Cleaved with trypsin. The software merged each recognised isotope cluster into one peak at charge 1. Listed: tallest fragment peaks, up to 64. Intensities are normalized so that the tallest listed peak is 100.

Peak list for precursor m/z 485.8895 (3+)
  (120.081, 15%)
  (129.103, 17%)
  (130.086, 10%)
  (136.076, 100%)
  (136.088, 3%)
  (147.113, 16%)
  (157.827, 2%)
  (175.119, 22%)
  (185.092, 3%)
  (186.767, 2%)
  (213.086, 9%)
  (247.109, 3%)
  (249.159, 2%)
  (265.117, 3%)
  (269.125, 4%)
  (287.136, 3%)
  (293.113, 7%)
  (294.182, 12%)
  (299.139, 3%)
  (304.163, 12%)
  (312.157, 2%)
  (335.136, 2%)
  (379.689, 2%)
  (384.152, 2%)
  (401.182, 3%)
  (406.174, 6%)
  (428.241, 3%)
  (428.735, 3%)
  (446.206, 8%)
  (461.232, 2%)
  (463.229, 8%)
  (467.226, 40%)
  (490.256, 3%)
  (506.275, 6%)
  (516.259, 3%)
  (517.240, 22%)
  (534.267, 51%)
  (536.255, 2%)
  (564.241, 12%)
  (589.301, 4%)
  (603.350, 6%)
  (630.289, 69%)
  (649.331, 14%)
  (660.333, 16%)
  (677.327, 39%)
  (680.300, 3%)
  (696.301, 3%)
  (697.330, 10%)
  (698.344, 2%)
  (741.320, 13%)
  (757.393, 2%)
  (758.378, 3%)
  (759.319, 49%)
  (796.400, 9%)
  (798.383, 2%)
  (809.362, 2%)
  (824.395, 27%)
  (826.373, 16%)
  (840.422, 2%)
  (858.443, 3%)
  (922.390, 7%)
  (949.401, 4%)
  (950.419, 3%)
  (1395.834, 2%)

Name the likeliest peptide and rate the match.
KGYNAYEYYER
Confidence: 0.99

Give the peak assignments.
136.076 -> imm(Y); 630.289 -> y4; 534.267 -> b5; 467.226 -> y3; 517.240 -> b5-NH3; 175.119 -> y1; 826.373 -> b7; 741.320 -> y5-H2O; 304.163 -> y2; 697.330 -> b6; 463.229 -> b4; 446.206 -> b4-NH3; 922.390 -> y6; 293.113 -> internal YE; 406.174 -> internal GYNA; 506.275 -> a5; 265.117 -> internal YE-CO; 516.259 -> b5-H2O; 680.300 -> b6-NH3; 287.136 -> y2-NH3; 335.136 -> internal GYN; 798.383 -> a7